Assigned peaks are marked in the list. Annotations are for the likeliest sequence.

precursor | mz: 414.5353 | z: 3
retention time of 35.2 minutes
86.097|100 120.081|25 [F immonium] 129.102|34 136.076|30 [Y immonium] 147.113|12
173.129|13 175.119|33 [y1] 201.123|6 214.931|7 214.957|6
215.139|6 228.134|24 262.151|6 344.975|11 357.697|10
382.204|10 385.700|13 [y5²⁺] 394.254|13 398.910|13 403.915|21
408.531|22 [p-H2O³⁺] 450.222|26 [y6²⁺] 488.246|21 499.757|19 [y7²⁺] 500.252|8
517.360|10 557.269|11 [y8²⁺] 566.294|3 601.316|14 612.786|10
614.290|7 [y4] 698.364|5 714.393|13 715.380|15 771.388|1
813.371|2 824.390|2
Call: QDVERFYER - very high, 99%
Molecular formula: C54H80N16O18 | Share of listed intensity explained: 32% | Cleavages seen: 6 of 8 | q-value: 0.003 | Protein's organism: Mus musculus | Order not fixed by the main ion series: F6-E8

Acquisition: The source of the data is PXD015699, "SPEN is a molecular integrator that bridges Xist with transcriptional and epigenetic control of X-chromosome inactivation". The sample originates from Mus musculus. Experimental condition: material: nuclear extract; extract: GFP-trap immunoprecipitate. Protein digestion was performed with trypsin. Acquired on Q Exactive HF-X with HCD.